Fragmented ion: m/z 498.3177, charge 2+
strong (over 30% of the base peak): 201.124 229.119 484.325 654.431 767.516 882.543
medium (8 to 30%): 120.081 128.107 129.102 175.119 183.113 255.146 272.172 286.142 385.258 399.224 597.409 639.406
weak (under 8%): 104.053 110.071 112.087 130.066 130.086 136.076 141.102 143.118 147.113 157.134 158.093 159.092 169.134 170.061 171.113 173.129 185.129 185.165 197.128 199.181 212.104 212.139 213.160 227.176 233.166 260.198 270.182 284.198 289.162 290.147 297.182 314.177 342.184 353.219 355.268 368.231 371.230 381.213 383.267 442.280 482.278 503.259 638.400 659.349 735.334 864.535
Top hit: IDLGLVLPR 99%
Modified residues: none; Elemental formula: C46H82N12O12; Explained intensity: 77%; Cleavages seen: 8 of 8; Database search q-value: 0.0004; Taxon: Bombyx mori; Precursor neutral mass: 994.621 Da
Assignments:
* 112.087 = imm(R-17)
* 143.118 = int. LG-28
* 158.093 = y1-17
* 171.113 = int. LG
* 175.119 = y1
* 185.165 = int. LV-28
* 201.124 = a2
* 213.160 = int. LV
* 229.119 = b2
* 255.146 = y2-17
* 270.182 = int. GLV
* 272.172 = y2
* 284.198 = int. LGL
* 286.142 = int. DLG
* 368.231 = y3-17
* 371.230 = a4
* 381.213 = b4-18
* 383.267 = int. LGLV
* 385.258 = y3
* 399.224 = b4
* 484.325 = y4
* 597.409 = y5
* 654.431 = y6
* 767.516 = y7
* 864.535 = y8-18
* 882.543 = y8

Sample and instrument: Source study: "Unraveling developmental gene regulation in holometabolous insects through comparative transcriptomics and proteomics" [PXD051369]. Sample organism: Bombyx mori. Conditions of this sample: material: whole animal; time: pupa, day 3 post-pupation; stage: pupa. Digestion: trypsin. Setup: Orbitrap Exploris 480, HCD.